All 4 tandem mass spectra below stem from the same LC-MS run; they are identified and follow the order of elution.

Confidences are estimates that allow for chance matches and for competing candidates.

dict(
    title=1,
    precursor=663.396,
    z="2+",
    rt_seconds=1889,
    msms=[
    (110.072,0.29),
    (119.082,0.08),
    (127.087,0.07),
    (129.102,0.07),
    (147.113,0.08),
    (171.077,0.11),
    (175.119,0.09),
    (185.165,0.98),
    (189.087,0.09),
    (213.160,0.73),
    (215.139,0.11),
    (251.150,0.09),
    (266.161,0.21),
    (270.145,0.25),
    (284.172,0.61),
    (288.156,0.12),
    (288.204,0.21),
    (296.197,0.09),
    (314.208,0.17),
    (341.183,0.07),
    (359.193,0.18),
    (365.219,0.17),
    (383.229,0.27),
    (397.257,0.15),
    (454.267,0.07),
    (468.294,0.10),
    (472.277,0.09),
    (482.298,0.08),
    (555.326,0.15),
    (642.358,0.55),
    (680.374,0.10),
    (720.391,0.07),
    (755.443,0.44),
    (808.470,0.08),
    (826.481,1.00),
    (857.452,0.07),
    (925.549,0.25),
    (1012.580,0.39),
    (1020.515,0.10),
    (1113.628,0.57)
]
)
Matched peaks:
147.113 → y1
284.172 → y2
397.257 → y3
468.294 → y4
555.326 → y5
642.358 → y6
755.443 → y7
826.481 → y8
925.549 → y9
1012.580 → y10
1113.628 → y11
213.160 → b2
314.208 → b3
129.102 → y1-H2O
266.161 → y2-H2O
808.470 → y8-H2O
296.197 → b3-H2O
383.229 → b4-H2O
482.298 → b5-H2O
185.165 → a2
171.077 → TS-H2O internal
189.087 → TS internal
215.139 → LT internal
251.150 → LH internal
270.145 → TSV-H2O internal
288.156 → TSV internal
359.193 → TSVA internal
110.072 → immonium H
Top candidate: VLTSVAISSALHK 0.99
Bonds covered: 11 of 12 | Organism: Homo sapiens

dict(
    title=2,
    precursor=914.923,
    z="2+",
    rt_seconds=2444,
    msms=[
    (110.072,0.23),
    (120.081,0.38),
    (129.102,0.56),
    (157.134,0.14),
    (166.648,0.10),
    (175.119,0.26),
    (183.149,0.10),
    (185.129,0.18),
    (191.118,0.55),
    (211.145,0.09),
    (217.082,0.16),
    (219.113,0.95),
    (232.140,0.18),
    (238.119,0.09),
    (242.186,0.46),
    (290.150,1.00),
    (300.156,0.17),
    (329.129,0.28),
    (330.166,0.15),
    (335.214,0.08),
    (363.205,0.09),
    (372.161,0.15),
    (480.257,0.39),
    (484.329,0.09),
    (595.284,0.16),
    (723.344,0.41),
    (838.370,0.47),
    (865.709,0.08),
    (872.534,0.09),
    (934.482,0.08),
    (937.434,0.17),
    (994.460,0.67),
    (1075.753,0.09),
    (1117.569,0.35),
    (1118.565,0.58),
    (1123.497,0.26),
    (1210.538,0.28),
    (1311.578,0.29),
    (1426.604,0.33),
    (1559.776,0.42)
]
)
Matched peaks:
175.119 → y1
232.140 → y2
480.257 → y4
595.284 → y5
723.344 → y6
838.370 → y7
937.434 → y8
994.460 → y9
1123.497 → y10
1210.538 → y11
1311.578 → y12
1426.604 → y13
219.113 → b2
290.150 → b3
191.118 → a2
157.134 → AL-CO internal
185.129 → AL internal
217.082 → DT internal
300.156 → ALD internal
330.166 → LDT internal
120.081 → immonium F
Top candidate: AFALDTSEGVN[Deamidated]QDTFGR 0.95
Bonds covered: 14 of 16 | Organism: Homo sapiens

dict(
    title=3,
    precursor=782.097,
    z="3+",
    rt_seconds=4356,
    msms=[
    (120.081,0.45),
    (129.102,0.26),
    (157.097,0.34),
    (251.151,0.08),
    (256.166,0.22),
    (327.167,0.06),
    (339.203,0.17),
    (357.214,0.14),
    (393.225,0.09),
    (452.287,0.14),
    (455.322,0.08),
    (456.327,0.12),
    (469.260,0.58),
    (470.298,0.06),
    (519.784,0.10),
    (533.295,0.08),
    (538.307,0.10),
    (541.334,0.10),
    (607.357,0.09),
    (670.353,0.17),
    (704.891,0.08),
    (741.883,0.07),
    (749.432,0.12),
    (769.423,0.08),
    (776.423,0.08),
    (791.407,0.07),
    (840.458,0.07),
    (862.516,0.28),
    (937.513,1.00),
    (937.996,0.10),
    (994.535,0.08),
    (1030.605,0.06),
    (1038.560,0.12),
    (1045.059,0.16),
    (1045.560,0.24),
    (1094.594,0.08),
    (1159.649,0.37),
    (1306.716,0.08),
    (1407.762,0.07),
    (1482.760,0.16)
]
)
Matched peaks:
533.295 → y5
670.353 → y6
769.423 → y7
840.458 → y8
937.513 → y9
469.260 → y9++
1038.560 → y10
519.784 → y10++
1482.760 → y14
741.883 → y14++
937.996 → y18++
994.535 → y19++
1045.059 → y20++
1094.594 → y21++
157.097 → b1
256.166 → b2
357.214 → b3
470.298 → b4
541.334 → b5
749.432 → b7
862.516 → b8
1030.605 → b10
1159.649 → b11
1306.716 → b12
1407.762 → b13
327.167 → y6-NH3++
339.203 → b3-H2O
452.287 → b4-H2O
129.102 → a1
776.423 → precursor-NH3+++
251.151 → HL internal
393.225 → LAAH internal
120.081 → immonium F
1045.560 → y20++ 13C
Top candidate: [Carbamyl]-LVTLAAHLPAEFTPAVHASLDK 0.99
Bonds covered: 15 of 21 | Organism: Homo sapiens

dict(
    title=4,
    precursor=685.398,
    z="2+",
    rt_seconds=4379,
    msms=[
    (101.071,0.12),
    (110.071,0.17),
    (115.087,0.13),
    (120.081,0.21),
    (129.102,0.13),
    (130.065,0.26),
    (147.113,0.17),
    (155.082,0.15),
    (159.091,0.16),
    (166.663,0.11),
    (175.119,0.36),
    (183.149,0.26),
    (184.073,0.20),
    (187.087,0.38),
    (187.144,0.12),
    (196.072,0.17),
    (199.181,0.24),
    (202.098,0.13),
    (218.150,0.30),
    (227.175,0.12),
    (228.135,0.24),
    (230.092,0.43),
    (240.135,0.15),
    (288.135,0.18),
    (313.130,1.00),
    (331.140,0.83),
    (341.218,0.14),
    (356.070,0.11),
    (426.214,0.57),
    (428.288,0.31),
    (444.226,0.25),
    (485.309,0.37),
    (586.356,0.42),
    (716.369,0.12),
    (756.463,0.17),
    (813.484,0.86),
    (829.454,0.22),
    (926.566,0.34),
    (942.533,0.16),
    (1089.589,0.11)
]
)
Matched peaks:
147.113 → y1
218.150 → y2
428.288 → y4
485.309 → y5
586.356 → y6
756.463 → y8
813.484 → y9
926.566 → y10
230.092 → b1
331.140 → b2
444.226 → b3
129.102 → y1-H2O
341.218 → y7-H2O++
313.130 → b2-H2O
426.214 → b3-H2O
202.098 → a1
155.082 → GP internal
199.181 → LI-CO internal
227.175 → LI internal
228.135 → IGG internal
159.091 → immonium W
Top candidate: [Carbamyl]-WTLIGGITGPIAK 0.99
Bonds covered: 10 of 12 | Organism: Homo sapiens

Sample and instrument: The biological material was derived from Homo sapiens. Sample details: clinical group: histologically normal; time: adult; material: esophagus; extract: basic reversed-phase peptide fractionation; method: basic reversed-phase fractionation, LTQ Orbitrap Velos; fraction: 01. Fragmentation was carried out by HCD.